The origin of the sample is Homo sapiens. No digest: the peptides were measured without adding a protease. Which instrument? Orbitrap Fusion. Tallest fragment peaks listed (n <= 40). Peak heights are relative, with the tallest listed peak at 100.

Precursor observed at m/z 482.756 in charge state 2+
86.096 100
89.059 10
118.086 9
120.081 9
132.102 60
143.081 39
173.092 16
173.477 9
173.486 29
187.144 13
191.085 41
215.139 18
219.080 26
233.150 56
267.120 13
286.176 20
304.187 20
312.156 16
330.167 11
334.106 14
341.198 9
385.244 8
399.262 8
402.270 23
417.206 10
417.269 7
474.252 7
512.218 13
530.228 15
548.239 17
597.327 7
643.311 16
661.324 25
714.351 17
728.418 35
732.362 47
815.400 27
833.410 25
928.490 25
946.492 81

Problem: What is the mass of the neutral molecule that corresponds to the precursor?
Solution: With 1.00728 as the proton mass, (m/z − 1.00728) × 2 = 963.497 Da.

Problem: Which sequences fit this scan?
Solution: SMDTLLATL [0.99]

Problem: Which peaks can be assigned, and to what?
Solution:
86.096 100 immonium L/I
89.059 10 unknown
118.086 9 unknown
120.081 9 unknown
132.102 60 y1
143.081 39 unknown
173.092 16 AT internal
173.477 9 unknown
173.486 29 unknown
187.144 13 unknown
191.085 41 a2
215.139 18 y2-H2O
219.080 26 b2
233.150 56 y2
267.120 13 unknown
286.176 20 y3-H2O
304.187 20 y3
312.156 16 DTL-H2O internal
330.167 11 DTL internal
334.106 14 b3
341.198 9 unknown
385.244 8 unknown
399.262 8 y4-H2O
402.270 23 unknown
417.206 10 unknown
417.269 7 y4
474.252 7 unknown
512.218 13 unknown
530.228 15 b5-H2O
548.239 17 b5
597.327 7 unknown
643.311 16 b6-H2O
661.324 25 b6
714.351 17 b7-H2O
728.418 35 y7-H2O
732.362 47 b7
815.400 27 b8-H2O
833.410 25 b8
928.490 25 unknown
946.492 81 unknown

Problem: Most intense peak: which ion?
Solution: The signal at m/z 86.096 corresponds to immonium L/I, namely the immonium ion of leucine or isoleucine.

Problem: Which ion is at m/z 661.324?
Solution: mz=661.324; ion=b6; description=the first 6 residues (SMDTLL), charge 1+

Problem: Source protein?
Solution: Copper transport protein ATOX1 (ATOX1, O00244), residues 47 to 55.